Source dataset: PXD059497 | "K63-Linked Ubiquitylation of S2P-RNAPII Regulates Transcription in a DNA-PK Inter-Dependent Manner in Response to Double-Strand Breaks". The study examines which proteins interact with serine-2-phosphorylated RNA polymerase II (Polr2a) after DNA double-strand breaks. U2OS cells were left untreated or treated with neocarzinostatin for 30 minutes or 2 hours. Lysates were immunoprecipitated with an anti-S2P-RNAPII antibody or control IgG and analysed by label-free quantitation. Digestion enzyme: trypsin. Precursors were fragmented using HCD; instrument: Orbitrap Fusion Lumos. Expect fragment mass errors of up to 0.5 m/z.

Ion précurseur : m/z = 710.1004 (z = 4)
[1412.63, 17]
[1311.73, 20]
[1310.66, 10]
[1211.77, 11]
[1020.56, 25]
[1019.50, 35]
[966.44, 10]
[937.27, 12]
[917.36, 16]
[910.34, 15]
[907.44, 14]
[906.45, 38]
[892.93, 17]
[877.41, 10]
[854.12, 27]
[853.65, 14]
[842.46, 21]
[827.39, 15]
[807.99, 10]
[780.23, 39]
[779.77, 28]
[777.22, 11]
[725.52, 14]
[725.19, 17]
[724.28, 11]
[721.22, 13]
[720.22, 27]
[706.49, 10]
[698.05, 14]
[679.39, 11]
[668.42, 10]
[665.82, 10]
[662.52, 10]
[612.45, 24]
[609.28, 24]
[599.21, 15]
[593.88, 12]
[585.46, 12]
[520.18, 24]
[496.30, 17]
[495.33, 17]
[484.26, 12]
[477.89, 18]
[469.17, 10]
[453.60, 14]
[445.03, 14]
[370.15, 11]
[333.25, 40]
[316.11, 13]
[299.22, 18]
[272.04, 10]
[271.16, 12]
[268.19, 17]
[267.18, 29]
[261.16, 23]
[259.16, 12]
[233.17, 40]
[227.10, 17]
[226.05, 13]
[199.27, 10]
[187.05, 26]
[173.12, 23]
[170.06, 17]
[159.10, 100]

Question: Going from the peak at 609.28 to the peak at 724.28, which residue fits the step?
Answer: Spacing 115.00 -> aspartate (D), residue mass 115.03.

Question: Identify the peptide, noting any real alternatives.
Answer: KEDFAEWLLFFTNTENKDIYWK [99%]

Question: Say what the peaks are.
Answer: 159.10 immonium W | 333.25 y_2 | 780.23 y_12++ | 906.45 b_7 | 1019.50 b_8 | 720.22 b_6 | 187.05 b_3++ | 1020.56 b_8 iso1 | 520.18 b_4 | 609.28 y_4 | 910.34 y_14++ | 853.65 y_13++ | 907.44 b_7 iso1 | 453.60 b_7++ | 721.22 b_6 iso1 | 316.11 y_2-NH3 | 724.28 y_5 | 1310.66 y_10 | 706.49 y_11++ | 966.44 y_7

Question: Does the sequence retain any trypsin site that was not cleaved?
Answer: The peptide has 2, after K1 and K17.

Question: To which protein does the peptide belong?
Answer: Calcium uptake protein 2, mitochondrial (MICU2, Q8IYU8), residues 280 to 301.

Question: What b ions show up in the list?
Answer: b3, b4, b6, b7 and b8.

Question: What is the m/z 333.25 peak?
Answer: m/z 333.25 is assigned as y_2, that is, the last 2 residues (WK), charge 1+.